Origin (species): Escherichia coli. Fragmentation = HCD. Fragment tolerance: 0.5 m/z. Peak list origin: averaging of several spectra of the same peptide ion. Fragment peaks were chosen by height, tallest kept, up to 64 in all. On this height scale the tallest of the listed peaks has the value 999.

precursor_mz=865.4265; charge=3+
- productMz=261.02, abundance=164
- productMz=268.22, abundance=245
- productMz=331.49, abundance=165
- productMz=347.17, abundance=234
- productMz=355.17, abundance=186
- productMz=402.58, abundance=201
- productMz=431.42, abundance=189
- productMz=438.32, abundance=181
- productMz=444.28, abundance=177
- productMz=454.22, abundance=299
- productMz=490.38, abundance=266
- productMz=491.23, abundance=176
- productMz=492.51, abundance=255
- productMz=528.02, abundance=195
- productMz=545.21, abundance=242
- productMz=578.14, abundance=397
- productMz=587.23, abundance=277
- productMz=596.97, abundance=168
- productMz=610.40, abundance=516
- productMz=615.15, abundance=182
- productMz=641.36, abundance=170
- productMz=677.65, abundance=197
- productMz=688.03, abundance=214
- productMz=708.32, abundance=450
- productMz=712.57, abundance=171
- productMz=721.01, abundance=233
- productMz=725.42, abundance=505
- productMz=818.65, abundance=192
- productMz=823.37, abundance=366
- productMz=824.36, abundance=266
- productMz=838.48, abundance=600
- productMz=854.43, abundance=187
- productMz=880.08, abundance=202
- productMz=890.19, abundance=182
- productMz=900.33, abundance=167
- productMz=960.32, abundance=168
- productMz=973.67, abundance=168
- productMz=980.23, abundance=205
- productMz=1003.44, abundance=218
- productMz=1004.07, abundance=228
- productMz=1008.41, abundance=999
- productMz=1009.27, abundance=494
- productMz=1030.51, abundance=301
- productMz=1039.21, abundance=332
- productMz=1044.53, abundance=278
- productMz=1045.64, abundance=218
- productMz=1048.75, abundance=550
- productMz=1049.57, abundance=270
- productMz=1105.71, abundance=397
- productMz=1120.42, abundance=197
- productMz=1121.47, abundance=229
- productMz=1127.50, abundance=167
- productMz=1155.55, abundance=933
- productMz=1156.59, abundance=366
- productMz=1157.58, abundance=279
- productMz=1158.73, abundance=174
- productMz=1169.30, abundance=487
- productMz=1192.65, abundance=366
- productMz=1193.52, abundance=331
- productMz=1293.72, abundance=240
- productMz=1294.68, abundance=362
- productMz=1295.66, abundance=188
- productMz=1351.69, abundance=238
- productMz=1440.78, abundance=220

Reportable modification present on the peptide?
Yes, modified as follows: a heavy SILAC label on L21.

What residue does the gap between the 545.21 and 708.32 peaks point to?
The gap equals 163.11 and corresponds to tyrosine (Y), which has a residue mass of 163.06.

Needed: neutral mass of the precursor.
2593.258 Da, which is the difference m/z − 1.00728 multiplied by 3.

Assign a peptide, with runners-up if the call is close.
DRGDTYNGQFFTSGPLIDGVL(+6.02)GMK
Confidence: confident

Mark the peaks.
444.28 b4; 454.22 y4; 545.21 b5; 578.14 b10(2+); 596.97 y12(2+); 610.40 y6; 708.32 b6; 721.01 y14(2+); 725.42 y7; 838.48 y8; 1048.75 y10; 1049.57 y10 isotope; 1105.71 y11; 1192.65 y12; 1193.52 y12 isotope; 1293.72 y13; 1440.78 y14

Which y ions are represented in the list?
y4, y6, y7, y8, y10, y11, y12, y13 and y14.

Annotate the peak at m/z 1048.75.
The annotation at m/z 1048.75 is y10, which stands for the last 10 residues (PLIDGVLGMK), charge 1+.